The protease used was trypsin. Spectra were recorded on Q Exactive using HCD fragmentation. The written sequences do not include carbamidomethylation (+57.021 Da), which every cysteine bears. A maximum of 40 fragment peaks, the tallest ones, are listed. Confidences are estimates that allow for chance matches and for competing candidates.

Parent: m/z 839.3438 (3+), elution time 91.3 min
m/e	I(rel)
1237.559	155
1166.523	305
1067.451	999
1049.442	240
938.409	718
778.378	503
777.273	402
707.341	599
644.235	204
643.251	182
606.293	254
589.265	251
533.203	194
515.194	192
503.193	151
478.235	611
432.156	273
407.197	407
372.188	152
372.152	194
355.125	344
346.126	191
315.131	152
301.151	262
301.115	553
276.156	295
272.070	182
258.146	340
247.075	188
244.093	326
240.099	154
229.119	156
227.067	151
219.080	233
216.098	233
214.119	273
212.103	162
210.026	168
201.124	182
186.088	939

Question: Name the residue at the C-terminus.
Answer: Lysine [K].

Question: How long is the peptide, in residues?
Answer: Residues: 22.

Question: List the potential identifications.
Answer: NADMTEDMQQDAVECATQAMEK
Assignment confidence: 0.99
Other contenders: -

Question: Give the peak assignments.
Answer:
mz,ion
186.088,b2
201.124,internal VE-CO
216.098,internal QD-CO
219.080,internal DM-CO
229.119,internal VE
244.093,internal QD
247.075,internal DM
258.146,y2-H2O
276.156,y2
301.115,b3
301.151,internal ATQ
315.131,internal QDA
346.126,internal TED
372.152,internal QQD
372.188,internal ATQA
407.197,y3
432.156,b4
478.235,y4
503.193,internal DMQQ
515.194,b5-H2O
533.203,b5
589.265,y5-NH3
606.293,y5
644.235,b6-H2O
707.341,y6
777.273,b7
778.378,y7
938.409,y8
1049.442,y9-H2O
1067.451,y9
1166.523,y10
1237.559,y11